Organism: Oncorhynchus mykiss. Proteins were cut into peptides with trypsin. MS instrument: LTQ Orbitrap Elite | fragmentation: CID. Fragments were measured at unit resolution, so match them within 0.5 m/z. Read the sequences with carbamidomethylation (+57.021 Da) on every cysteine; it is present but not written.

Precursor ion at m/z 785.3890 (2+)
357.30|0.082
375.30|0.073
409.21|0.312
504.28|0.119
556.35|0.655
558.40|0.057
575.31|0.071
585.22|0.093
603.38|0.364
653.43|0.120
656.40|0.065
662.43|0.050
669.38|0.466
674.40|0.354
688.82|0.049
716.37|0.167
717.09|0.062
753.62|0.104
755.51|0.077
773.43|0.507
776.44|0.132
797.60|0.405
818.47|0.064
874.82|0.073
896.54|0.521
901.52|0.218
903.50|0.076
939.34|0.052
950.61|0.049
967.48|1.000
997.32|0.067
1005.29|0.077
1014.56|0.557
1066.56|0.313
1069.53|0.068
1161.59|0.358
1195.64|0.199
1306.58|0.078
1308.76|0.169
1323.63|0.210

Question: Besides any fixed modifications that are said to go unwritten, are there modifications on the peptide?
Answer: Yes. Present: oxidation on M1 and oxidation on M11.

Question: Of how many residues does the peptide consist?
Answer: It has 13 residues.

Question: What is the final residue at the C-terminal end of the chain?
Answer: K (lysine).

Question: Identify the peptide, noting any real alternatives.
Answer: {"M(ox)VQEVAVQLFM(ox)DK": "99%"}

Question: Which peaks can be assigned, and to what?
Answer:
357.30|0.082 [b3-H2O]
375.30|0.073 [b3]
409.21|0.312 [y3]
504.28|0.119 [b4]
556.35|0.655 [y4]
558.40|0.057 [n/a]
575.31|0.071 [a5]
585.22|0.093 [b5-H2O]
603.38|0.364 [b5]
653.43|0.120 [y11-H2O(2+)]
656.40|0.065 [b6-H2O]
662.43|0.050 [y11(2+)]
669.38|0.466 [y5]
674.40|0.354 [b6]
688.82|0.049 [n/a]
716.37|0.167 [n/a]
717.09|0.062 [n/a]
753.62|0.104 [n/a]
755.51|0.077 [b7-H2O]
773.43|0.507 [b7]
776.44|0.132 [precursor-H2O(2+)]
797.60|0.405 [y6]
818.47|0.064 [n/a]
874.82|0.073 [n/a]
896.54|0.521 [y7]
901.52|0.218 [b8]
903.50|0.076 [n/a]
939.34|0.052 [n/a]
950.61|0.049 [y8-NH3]
967.48|1.000 [y8]
997.32|0.067 [n/a]
1005.29|0.077 [n/a]
1014.56|0.557 [b9]
1066.56|0.313 [y9]
1069.53|0.068 [n/a]
1161.59|0.358 [b10]
1195.64|0.199 [y10]
1306.58|0.078 [n/a]
1308.76|0.169 [b11]
1323.63|0.210 [y11]

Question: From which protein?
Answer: Vitellogenin (vtg1, Q92093), residues 532 to 544; number of other genes with the same peptide: 42.

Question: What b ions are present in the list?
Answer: b3, b4, b5, b6, b7, b8, b9, b10 and b11.

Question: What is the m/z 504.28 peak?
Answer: m/z 504.28 represents b4, namely the first 4 residues (MVQE), charge 1+.

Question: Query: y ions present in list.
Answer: y3, y4, y5, y6, y7, y8, y9, y10 and y11.